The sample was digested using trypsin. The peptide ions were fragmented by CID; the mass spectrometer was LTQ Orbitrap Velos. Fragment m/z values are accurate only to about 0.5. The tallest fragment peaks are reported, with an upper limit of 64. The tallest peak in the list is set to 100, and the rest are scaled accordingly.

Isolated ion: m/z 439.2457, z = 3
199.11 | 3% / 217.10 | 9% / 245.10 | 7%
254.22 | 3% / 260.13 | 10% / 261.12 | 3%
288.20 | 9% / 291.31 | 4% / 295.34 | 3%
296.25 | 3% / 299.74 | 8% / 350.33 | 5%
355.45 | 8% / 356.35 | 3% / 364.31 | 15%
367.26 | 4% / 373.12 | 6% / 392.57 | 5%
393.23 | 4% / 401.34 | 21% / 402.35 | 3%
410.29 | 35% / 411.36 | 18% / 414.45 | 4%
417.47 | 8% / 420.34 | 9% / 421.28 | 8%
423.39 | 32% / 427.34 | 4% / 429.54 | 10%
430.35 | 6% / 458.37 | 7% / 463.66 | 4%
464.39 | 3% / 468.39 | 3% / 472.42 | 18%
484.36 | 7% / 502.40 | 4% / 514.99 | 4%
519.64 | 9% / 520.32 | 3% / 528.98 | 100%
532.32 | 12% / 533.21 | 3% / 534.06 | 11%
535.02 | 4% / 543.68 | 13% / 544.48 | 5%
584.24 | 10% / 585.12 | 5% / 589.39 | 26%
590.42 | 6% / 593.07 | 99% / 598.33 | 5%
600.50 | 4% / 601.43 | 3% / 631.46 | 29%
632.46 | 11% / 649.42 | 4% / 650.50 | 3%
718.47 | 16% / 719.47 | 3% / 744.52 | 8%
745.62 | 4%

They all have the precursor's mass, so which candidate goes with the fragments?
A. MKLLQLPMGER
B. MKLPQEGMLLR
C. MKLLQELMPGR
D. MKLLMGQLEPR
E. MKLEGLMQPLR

The answer is B, MKLPQEGMLLR.

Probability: 99%
Assignments:
288.20 y2
401.34 y3
532.32 y4
589.39 y5
295.34 y5^2
718.47 y6
472.42 y8^2
528.98 y9^2
593.07 y10^2
260.13 b2
598.33 b5
299.74 b5^2
364.31 b6^2
402.35 y3 M+1
533.21 y4 M+1
590.42 y5 M+1
719.47 y6 M+1